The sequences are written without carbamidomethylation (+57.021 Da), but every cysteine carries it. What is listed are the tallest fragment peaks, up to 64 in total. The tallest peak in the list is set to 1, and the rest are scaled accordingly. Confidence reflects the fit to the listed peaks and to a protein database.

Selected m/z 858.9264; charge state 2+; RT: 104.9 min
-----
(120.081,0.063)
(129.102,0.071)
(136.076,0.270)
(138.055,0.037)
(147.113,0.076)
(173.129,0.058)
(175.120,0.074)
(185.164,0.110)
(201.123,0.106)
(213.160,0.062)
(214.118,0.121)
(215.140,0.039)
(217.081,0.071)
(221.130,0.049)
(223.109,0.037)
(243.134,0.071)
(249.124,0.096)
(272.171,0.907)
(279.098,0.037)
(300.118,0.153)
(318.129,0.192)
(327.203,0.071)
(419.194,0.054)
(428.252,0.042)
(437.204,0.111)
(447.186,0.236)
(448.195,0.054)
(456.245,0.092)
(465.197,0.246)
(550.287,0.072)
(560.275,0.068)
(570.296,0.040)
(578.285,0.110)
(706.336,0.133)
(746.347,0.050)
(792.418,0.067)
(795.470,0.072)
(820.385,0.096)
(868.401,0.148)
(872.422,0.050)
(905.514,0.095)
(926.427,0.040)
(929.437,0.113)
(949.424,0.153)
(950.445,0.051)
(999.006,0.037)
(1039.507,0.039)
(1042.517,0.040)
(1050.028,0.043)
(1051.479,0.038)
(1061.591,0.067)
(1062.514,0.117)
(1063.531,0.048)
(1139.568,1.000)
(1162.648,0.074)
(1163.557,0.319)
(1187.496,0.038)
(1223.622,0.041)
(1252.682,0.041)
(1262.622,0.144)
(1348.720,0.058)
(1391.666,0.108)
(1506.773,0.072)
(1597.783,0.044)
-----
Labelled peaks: 1139.57 = y11+, 272.17 = y2+, 465.20 = b4+, 447.19 = b4-H2O+, 318.13 = b3+, 300.12 = b3-H2O+, 929.44 = y9+, 437.20 = a4+, 578.29 = b5+, 249.12 = internal TF, 175.12 = y1+, 550.29 = a5+, 217.08 = b2+, 243.13 = internal EI, 560.28 = b5-H2O+, 120.08 = imm(F), 872.42 = y8+, 221.13 = internal TF-CO, 1597.78 = y15-H2O+, 1042.52 = y10+, 570.30 = y11++, 215.14 = internal EI-CO
Putative IDs:
1) TDTFIPLGGGEEIDPR: almost certain
Precursor error: +0.9 ppm; Explained intensity: 52%; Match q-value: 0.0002
Likely interfering peptide: GGVLEVTLENPEFDAK, charge 2, m/z 859.44; its peaks: 147.11 = y1+, 214.12 = b3+, 327.20 = b4+, 456.25 = b5+, 706.34 = y6+, 820.39 = y7+, 949.42 = y8+, 1062.51 = y9+, 1163.56 = y10+, 1262.62 = y11+, 1391.67 = y12+

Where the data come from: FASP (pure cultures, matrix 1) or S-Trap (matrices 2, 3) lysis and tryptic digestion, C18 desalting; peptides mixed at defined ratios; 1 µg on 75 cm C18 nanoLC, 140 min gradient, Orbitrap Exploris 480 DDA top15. Proteolysis: trypsin. Instrument = Orbitrap Exploris 480; fragmentation = HCD.